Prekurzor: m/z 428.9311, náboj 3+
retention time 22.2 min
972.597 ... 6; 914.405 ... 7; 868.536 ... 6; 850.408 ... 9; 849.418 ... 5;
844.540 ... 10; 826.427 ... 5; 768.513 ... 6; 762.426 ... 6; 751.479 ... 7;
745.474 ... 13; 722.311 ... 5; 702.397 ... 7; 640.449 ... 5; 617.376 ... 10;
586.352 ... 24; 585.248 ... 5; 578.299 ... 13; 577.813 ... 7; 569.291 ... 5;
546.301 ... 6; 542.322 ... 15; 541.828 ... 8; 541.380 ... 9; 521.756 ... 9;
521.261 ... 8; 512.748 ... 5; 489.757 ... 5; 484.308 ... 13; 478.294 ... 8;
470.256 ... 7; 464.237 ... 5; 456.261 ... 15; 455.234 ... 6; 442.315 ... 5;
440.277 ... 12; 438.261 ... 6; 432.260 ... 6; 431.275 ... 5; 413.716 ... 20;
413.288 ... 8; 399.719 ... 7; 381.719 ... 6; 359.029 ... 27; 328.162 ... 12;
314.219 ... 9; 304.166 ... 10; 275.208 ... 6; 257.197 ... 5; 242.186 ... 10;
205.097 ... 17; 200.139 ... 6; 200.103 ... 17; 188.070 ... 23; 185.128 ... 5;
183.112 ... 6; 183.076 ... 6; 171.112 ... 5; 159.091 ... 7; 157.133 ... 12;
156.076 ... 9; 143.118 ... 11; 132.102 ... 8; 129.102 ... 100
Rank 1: IAQQVKGKKVW
Chance of being right: 0.99
Next best: none in contention
Mods: none
Elemental formula: C60H101N17O14
Precursor error: +0.1 ppm
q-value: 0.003
Protein: Vesicle-fusing ATPase (NSF, P46459)
Observed mass: 1283.771 Da
Cleavage: one end was not made by the enzyme
Order taken from the database: G7-K8
Peak assignments:
| m/z | ion |
|---|---|
| 157.133 | a2 |
| 159.091 | W immonium |
| 185.128 | b2 |
| 205.097 | y1 |
| 304.166 | y2 |
| 314.219 | KGK internal |
| 328.162 | AQQ internal |
| 413.288 | VKGK internal |
| 432.260 | y3 |
| 442.315 | KGKK internal |
| 478.294 | y8-NH3 2+ |
| 542.322 | y9-NH3 2+ |
| 586.352 | y10 2+ |
| 617.376 | y5 |
| 745.474 | y6 |
| 844.540 | y7 |
| 972.597 | y8 |

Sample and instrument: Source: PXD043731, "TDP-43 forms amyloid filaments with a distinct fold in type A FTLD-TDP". Species: Homo sapiens. Cleaved with chymotrypsin. Acquisition: HCD on Orbitrap Eclipse.